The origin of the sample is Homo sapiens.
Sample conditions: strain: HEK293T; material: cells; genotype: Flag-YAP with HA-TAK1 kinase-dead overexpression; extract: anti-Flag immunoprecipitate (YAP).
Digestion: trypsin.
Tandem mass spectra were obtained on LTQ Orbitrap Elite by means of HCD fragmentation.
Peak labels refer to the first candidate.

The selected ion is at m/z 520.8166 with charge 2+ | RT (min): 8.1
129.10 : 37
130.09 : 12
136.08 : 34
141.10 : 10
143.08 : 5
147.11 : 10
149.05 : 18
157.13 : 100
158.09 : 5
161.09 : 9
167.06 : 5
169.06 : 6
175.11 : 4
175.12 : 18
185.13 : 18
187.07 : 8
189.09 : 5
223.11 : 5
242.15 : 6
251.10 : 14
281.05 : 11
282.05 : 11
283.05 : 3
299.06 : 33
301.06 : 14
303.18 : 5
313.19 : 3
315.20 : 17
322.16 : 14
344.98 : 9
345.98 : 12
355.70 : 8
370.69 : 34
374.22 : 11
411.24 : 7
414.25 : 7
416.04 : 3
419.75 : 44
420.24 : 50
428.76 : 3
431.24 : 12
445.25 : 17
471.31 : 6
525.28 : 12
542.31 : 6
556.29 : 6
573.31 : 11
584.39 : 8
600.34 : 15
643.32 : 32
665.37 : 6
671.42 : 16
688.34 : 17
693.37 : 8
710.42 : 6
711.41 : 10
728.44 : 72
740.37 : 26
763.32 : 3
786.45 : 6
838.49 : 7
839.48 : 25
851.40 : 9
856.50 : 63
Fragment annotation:
147.11	y1
315.20	y3
471.31	y4
584.39	y5
671.42	y6
728.44	y7
856.50	y8
428.76	y8(2+)
185.13	b2
313.19	b3
129.10	y1-H2O
130.09	y1-NH3
838.49	y8-H2O
839.48	y8-NH3
419.75	y8-H2O(2+)
420.24	y8-NH3(2+)
157.13	a2
242.15	int IQ
414.25	int GSLR
Leading candidate: AIQGSLRPAK
Confidence: near certain
PTMs: none
Molecular formula: C45H81N15O13
Calculated monoisotopic mass: 1039.6138 Da
Precursor mass error: +4.6 ppm
Bond coverage: 7 of 9
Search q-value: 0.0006
Protein match: Angiomotin-like protein 2 (AMOTL2, Q9Y2J4)
Location: 657-666
Neutral mass: 1039.619 Da